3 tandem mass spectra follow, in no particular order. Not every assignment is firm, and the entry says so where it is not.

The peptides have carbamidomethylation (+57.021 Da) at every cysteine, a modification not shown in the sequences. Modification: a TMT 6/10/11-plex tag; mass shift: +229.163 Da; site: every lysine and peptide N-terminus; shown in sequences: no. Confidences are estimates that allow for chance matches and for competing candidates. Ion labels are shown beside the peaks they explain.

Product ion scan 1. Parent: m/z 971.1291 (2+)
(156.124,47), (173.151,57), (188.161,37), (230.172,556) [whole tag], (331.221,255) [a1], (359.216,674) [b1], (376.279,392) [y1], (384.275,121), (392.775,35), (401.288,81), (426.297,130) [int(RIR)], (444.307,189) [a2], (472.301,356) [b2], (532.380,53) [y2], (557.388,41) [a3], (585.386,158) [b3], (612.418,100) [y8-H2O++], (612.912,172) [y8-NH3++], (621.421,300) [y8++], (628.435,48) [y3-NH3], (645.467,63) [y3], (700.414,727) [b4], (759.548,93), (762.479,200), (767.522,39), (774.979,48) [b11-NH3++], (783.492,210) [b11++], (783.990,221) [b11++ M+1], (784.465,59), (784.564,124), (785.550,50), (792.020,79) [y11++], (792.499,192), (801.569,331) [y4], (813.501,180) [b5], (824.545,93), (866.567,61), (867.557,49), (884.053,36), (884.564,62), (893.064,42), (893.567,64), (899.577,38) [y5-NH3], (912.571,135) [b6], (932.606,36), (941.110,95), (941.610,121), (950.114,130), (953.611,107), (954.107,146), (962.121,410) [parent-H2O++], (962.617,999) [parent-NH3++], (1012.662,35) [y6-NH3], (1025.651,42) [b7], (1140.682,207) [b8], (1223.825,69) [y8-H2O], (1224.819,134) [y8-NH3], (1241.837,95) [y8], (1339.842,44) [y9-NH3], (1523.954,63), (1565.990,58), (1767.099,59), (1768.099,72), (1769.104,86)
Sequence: EIIDLVLDRIRK
Match confidence: low
Runners-up: ELIDLVLDRIRK (low)
Leucine and isoleucine cannot be told apart here.

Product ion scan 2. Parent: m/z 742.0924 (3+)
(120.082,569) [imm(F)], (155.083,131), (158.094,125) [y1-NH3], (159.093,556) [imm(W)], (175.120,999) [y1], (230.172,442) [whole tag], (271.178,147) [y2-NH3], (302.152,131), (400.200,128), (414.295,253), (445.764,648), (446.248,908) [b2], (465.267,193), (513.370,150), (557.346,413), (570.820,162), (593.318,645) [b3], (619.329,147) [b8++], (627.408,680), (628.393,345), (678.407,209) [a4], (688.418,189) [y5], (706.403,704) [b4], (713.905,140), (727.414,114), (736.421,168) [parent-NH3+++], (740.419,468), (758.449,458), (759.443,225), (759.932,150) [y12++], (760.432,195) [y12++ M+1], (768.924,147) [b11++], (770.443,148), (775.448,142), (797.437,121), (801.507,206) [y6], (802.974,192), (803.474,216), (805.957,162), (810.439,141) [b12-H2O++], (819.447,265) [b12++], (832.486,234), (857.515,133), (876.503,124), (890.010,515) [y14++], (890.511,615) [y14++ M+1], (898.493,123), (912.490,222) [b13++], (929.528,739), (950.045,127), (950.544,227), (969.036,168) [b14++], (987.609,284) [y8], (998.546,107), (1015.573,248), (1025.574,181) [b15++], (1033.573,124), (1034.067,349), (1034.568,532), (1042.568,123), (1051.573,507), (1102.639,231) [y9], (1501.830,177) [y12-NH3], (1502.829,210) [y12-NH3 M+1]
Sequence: TDFIPYRDSVLTWLLR
Match confidence: very high
Modifications: only the fixed ones; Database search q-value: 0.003

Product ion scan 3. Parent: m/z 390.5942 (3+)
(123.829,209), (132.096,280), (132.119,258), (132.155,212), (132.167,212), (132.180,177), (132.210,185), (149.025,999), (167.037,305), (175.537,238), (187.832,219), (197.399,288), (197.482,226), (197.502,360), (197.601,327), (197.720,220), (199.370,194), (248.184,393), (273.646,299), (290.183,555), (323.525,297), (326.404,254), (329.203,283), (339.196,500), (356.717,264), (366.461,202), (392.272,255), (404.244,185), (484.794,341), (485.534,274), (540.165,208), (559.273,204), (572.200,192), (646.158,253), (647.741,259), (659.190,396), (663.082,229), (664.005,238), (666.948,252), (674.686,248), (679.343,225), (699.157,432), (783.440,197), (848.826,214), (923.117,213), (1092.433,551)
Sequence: no reliable match

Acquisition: The biological material was derived from Sus scrofa. Enzyme used for proteolysis: trypsin. Recorded with HCD fragmentation (instrument: LTQ Orbitrap Velos).